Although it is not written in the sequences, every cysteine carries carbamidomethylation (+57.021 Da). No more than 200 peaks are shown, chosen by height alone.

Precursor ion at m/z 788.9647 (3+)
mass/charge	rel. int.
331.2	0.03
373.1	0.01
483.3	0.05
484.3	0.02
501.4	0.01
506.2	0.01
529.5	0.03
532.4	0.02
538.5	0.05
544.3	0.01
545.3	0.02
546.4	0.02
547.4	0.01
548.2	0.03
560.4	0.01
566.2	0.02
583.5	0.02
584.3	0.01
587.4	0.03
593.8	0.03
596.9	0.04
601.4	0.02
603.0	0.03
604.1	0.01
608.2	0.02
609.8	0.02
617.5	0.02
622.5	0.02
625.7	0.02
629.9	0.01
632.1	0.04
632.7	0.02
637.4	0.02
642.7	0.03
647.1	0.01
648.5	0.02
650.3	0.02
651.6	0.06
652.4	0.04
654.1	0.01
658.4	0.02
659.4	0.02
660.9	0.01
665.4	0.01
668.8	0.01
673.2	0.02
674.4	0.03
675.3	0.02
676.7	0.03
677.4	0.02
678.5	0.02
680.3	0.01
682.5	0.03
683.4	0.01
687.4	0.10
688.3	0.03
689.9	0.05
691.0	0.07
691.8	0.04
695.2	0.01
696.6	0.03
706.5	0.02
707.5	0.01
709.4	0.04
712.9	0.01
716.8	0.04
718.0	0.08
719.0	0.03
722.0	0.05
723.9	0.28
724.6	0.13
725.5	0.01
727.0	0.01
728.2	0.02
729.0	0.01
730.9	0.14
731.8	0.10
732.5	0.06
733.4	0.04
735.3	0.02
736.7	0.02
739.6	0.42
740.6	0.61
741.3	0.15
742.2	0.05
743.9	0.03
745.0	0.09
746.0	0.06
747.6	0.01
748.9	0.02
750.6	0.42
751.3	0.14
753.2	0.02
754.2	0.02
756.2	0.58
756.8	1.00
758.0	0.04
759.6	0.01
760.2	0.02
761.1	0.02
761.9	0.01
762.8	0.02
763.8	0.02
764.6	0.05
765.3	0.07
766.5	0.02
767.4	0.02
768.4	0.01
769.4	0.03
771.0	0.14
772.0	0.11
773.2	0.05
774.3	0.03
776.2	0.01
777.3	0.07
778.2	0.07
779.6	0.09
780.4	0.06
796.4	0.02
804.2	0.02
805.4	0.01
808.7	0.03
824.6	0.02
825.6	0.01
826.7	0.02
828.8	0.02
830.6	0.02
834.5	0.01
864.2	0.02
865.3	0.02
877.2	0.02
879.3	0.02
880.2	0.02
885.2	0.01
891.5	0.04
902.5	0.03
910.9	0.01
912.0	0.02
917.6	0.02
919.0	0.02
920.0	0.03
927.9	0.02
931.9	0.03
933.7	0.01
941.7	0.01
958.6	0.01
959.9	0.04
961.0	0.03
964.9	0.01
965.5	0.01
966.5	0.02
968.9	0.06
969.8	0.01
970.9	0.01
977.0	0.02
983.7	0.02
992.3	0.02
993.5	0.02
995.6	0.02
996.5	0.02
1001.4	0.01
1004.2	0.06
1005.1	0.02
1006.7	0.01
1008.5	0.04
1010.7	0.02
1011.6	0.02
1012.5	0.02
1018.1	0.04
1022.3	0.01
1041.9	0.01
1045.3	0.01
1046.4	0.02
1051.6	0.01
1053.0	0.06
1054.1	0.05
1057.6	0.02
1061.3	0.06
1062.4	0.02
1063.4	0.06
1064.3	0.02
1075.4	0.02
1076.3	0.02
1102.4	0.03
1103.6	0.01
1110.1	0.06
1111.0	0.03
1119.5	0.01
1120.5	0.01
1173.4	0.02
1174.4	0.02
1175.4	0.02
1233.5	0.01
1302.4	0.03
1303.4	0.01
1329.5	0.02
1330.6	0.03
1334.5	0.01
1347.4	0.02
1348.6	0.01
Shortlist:
1) NHPGSDTS[+79.9663]PEAEAS[+79.9663]S[+79.9663]GGGGVALK (good, 95%)
Modifications: phosphorylation on S8, phosphorylation on S14 and phosphorylation on S15; Chemical formula: C86H140N27O45P3; Theoretical neutral mass: 2363.8709 Da; Mass error: +0.6 ppm; Bonds covered: 9 of 22; Species: Mus musculus; Neutral mass: 2363.872 Da
Assigned peaks: 601.4 -> y7; 658.4 -> y8; 992.3 -> y10; 1063.4 -> y11; 751.3 -> y22 3+; 709.4 -> b7; 1102.4 -> b10; 1173.4 -> b11; 1302.4 -> b12; 687.4 -> b13 2+; 771.0 -> b14 2+; 1075.4 -> b11-H3PO4; 603.0 -> b12-H3PO4 2+; 722.0 -> b14-H3PO4 2+; 745.0 -> y22-H2O 3+ or y15 2+; 756.2 -> p-H3PO4 3+; 1064.3 -> y11 M+1; 1174.4 -> b11 M+1; 1303.4 -> b12 M+1

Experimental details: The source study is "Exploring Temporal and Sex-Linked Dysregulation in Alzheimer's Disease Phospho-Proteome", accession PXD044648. Derived from Mus musculus. The sample: material: hippocampus; time: 9 months of age; extract: TiO2-enriched phosphopeptides. The proteins were cleaved with trypsin. Note that the data were acquired on LTQ Orbitrap Elite with CID fragmentation. Low-resolution MS/MS; allow 0.5 m/z on fragment masses.